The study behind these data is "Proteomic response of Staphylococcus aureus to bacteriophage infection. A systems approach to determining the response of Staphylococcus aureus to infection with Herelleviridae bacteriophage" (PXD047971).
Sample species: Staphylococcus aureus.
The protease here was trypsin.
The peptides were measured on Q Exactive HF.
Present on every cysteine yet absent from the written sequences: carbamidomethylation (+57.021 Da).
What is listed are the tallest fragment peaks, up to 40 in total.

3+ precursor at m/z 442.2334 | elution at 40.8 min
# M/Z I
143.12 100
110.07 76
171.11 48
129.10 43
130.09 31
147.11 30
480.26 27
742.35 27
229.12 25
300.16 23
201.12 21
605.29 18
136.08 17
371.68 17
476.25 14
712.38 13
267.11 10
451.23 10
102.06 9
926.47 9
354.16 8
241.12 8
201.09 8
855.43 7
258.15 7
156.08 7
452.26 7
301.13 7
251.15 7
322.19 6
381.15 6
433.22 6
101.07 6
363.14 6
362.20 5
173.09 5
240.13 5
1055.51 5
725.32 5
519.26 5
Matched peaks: 101.07 is imm Q, 102.06 is imm E, 110.07 is imm H, 129.10 is y1-H2O, 130.09 is y1-NH3, 143.12 is a2, 147.11 is y1, 171.11 is b2, 173.09 is y3-NH3 2+, 201.09 is int(EA), 201.12 is int(VE-CO), 229.12 is int(VE), 251.15 is int(LH), 258.15 is y2-NH3, 267.11 is int(HE), 300.16 is int(AVE), 322.19 is int(ALH), 362.20 is y3, 363.14 is int(HEN-H2O), 371.68 is y6 2+, 381.15 is int(HEN), 451.23 is int(EALH), 476.25 is y4, 519.26 is y9-H2O 2+, 605.29 is y5, 725.32 is y6-NH3, 742.35 is y6, 855.43 is y7, 926.47 is y8, 1055.51 is y9
Call: VAVEALHENSQK (0.99)
Modifications: none
Formula: C56H93N17O20
Monoisotopic mass: 1323.6783 Da
Mass error: +0.1 ppm
Bond coverage: 9 of 11
Observed mass: 1323.678 Da
Stretches of unproven order: V1-A2, S10-Q11